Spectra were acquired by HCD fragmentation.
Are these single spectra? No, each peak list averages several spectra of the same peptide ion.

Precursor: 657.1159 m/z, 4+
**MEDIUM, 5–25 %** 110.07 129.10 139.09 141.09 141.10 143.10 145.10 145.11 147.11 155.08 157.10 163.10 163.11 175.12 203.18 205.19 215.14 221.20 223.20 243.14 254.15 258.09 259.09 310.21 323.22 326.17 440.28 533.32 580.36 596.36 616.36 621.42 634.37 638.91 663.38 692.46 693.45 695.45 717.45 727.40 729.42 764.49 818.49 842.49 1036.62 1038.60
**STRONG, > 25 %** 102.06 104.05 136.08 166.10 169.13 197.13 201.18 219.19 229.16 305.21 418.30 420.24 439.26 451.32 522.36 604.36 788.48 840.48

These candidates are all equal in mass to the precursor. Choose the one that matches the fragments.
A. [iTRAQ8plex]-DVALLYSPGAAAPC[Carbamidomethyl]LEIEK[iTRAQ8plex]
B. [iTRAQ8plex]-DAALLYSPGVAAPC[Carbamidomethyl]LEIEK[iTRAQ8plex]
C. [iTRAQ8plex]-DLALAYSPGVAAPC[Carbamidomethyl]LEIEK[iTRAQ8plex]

C ([iTRAQ8plex]-DLALAYSPGVAAPC[Carbamidomethyl]LEIEK[iTRAQ8plex]).

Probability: 99%
Peak annotations: 451.32 y1 | 136.08 immonium Y | 604.36 b3 | 788.48 b5 | 420.24 b1 | 305.21 whole tag | 102.06 immonium E | 580.36 y2 | 717.45 b4 | 533.32 b2 | 693.45 y3 | 254.15 internal PGV